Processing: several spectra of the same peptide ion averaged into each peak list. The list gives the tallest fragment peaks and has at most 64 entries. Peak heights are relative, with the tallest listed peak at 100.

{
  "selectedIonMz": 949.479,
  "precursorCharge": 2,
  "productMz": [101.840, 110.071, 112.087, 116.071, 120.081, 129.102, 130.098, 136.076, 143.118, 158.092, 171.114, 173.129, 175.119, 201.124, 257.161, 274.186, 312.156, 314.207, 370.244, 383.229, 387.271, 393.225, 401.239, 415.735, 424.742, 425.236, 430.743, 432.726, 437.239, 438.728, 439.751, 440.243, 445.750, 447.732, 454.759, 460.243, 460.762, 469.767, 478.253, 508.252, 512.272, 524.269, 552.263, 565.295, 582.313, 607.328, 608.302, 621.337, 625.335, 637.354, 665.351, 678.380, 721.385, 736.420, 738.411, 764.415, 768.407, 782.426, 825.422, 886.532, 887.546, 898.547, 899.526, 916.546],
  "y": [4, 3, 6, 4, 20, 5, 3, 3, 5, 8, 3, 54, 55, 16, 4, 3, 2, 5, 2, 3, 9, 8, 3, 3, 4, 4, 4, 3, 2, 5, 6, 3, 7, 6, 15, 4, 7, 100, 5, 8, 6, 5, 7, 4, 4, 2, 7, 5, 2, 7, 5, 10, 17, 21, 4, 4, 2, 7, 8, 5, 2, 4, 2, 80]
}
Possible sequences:
- TVETVC(cam)YEIMREIVR, 90%
Chemical formula: C81H136N22O26S2; Monoisotopic mass: 1896.9438 Da; Share of listed intensity explained: 40%; Bonds covered: 5 of 14; Protein match: Ribonuclease G (rng, P0A9J0); Position in protein: 416-430; Stretches of unproven order: T1-V2, E3-E8, I9-E12
Peak identities: y1 at 175.12 | y2 at 274.19 | y3 at 387.27 | y7 at 916.55 | b2 at 201.12 | y1-NH3 at 158.09 | y2-NH3 at 257.16 | y3-NH3 at 370.24 | b3-H2O at 312.16 | b5-H2O at 512.27 | a2 at 173.13 | internal IMR at 401.24 | Imm-R-NH3 at 112.09 | Imm-Y at 136.08

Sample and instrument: The sample was taken from Escherichia coli. These are HCD spectra.